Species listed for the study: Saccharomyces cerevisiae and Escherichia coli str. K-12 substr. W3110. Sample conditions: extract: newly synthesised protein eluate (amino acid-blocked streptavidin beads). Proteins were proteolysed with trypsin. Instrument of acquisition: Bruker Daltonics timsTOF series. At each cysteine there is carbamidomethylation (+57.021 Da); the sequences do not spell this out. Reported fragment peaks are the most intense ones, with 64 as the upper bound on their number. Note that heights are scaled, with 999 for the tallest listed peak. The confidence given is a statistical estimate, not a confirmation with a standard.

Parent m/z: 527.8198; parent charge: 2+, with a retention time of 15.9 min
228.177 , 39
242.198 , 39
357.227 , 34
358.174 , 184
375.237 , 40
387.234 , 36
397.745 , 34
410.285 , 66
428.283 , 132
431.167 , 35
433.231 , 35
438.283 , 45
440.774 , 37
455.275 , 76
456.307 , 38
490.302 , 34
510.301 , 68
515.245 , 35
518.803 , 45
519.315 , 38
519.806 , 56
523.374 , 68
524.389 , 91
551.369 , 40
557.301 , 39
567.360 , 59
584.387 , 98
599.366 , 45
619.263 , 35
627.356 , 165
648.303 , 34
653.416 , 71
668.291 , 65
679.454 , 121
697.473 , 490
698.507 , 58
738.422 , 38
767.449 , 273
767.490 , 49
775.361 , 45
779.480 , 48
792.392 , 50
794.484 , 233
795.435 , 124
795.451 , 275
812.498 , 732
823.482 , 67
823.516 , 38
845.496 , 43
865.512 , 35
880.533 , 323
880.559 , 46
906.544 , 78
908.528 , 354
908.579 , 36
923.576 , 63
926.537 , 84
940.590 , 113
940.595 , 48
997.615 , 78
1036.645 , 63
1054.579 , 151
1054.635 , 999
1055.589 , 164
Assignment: GGKDLRPALK 99%
Formula: C46H83N15O13
Precursor error: -4.2 ppm
Bond coverage: 8 of 9
Assigned peaks: 358.174 b(4) | 397.745 y(7)-H2O(2+) | 428.283 y(4) | 438.283 int(LRPA) | 490.302 y(9)-H2O(2+) | 519.315 parent-NH3(2+) | 567.360 y(5)-NH3 | 584.387 y(5) | 599.366 a(6) | 627.356 b(6) | 697.473 y(6) | 767.449 a(8) | 794.484 y(7)-H2O | 795.451 b(8) | 812.498 y(7) | 880.533 a(9) | 908.528 b(9) | 923.576 y(8)-NH3 | 940.595 y(8) | 997.615 y(9) | 1054.635 parent